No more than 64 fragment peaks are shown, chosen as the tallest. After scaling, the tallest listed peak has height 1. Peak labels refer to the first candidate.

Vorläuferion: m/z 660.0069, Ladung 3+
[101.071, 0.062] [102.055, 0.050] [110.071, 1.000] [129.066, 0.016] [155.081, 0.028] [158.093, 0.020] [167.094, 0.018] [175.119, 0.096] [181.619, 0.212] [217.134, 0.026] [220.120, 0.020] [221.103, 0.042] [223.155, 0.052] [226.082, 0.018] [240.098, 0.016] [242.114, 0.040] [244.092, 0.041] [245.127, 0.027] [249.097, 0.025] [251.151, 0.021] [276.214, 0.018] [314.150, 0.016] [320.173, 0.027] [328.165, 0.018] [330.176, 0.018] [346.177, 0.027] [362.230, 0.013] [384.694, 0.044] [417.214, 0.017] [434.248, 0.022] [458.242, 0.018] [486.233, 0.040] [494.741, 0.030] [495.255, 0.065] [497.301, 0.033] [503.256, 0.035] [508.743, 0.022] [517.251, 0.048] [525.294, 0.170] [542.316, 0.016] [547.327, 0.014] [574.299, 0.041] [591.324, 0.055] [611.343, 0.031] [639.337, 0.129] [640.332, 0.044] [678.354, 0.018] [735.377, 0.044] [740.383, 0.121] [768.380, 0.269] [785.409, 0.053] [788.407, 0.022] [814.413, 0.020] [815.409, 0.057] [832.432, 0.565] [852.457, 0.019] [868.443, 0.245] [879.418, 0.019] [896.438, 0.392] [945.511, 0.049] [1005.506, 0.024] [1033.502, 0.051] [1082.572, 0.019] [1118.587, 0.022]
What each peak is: no ion series assigned
Possible peptides: no peptide assigned
Observed mass: 1976.999 Da

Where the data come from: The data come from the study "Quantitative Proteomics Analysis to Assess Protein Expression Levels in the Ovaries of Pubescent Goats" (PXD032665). The material is from Capra hircus. The sample: strain: Anhui white goat; material: ovary; itraq mix: prepubertal and pubertal ovaries. Peptides were generated by digestion with trypsin. The experiment used Q Exactive HF as its mass spectrometer.